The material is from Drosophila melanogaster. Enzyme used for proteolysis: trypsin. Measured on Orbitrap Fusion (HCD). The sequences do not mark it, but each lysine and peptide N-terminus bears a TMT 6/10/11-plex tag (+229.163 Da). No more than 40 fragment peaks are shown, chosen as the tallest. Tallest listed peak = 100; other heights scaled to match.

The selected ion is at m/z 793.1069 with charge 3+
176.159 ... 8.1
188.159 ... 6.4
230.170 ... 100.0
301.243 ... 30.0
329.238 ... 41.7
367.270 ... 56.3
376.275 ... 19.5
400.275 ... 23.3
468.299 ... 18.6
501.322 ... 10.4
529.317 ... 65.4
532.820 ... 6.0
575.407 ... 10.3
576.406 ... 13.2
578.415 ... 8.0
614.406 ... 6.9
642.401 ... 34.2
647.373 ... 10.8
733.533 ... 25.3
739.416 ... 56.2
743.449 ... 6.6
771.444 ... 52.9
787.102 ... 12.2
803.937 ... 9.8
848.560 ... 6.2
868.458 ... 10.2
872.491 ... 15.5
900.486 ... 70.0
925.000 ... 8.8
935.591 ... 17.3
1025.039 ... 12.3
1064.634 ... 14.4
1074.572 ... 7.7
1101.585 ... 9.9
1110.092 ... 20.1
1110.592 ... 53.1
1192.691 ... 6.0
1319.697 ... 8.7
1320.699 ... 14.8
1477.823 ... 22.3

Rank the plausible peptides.
1. VAEIEEPSTQESDKK (prob. 0.99)

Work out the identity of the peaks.
cleaved tag 230.170 | a1 301.243 | b1 329.238 | y2^2 367.270 | y1 376.275 | b2 400.275 | y4^2 468.299 | a3 501.322 | b3 529.317 | y5^2 532.820 | a4 614.406 | b4 642.401 | y7^2 647.373 | y2 733.533 | y9^2 739.416 | a5 743.449 | b5 771.444 | precursor-H2O^3 787.102 | y10^2 803.937 | y3 848.560 | y11^2 868.458 | a6 872.491 | b6 900.486 | y12^2 925.000 | y4 935.591 | y14^2 1025.039 | y5 1064.634 | y6 1192.691 | y9 1477.823

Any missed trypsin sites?
1: after K14.

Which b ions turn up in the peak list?
b1, b2, b3, b4, b5 and b6.

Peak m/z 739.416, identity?
Peak at m/z 739.416, assigned y9^2: the last 9 residues (PSTQESDKK), charge 2+.